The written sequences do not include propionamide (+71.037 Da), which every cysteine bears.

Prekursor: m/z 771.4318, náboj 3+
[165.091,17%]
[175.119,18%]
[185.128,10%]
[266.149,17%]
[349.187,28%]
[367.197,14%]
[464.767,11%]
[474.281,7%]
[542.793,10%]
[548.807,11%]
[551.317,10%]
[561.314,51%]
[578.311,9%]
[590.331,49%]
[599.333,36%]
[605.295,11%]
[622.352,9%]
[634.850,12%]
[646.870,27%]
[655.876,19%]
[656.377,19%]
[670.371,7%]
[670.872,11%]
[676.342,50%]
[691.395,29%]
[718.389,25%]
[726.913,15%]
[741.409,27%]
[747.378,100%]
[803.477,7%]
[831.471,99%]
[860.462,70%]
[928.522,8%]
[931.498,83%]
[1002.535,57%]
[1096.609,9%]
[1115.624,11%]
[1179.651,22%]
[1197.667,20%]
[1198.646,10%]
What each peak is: 175.12 = y1, 185.13 = int. LA, 266.15 = int. PPA, 367.20 = int. PPAT, 464.77 = b9 2+, 474.28 = y3, 548.81 = b11 2+, 551.32 = int. PPATLA, 561.31 = y4, 590.33 = b12-H2O 2+, 599.33 = b12 2+, 646.87 = b13-H2O 2+, 655.88 = b13 2+, 656.38 = b13 2+ iso1, 676.34 = y5, 691.40 = b14 2+, 718.39 = b7, 726.91 = b15 2+, 741.41 = y14 2+, 747.38 = y6, 803.48 = a8, 831.47 = b8, 860.46 = y7, 928.52 = b9, 931.50 = y8, 1002.54 = y9, 1096.61 = b11, 1115.62 = y10, 1179.65 = b12-H2O, 1197.67 = b12, 1198.65 = y11-H2O
Sequence: PEGLAHLLPPATLAALADSWLR (prob. 99%)
Share of listed intensity explained: 89% | Bonds covered: 13 of 21 | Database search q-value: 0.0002 | Protein: Nicotinate-nucleotide pyrophosphorylase [carboxylating] (QPRT, Q3T063) | Location: 3-24 | Residues the ladder does not order: P1-L7, P10-A11, W20-L21

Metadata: The sample under study is from Bos taurus. Recorded for this sample: strain: German Holstein; material: kidney cortex and medulla; medium: total mixed ration, 15% crude protein. Digestion of the proteins employed trypsin. Source instrument: Q Exactive HF.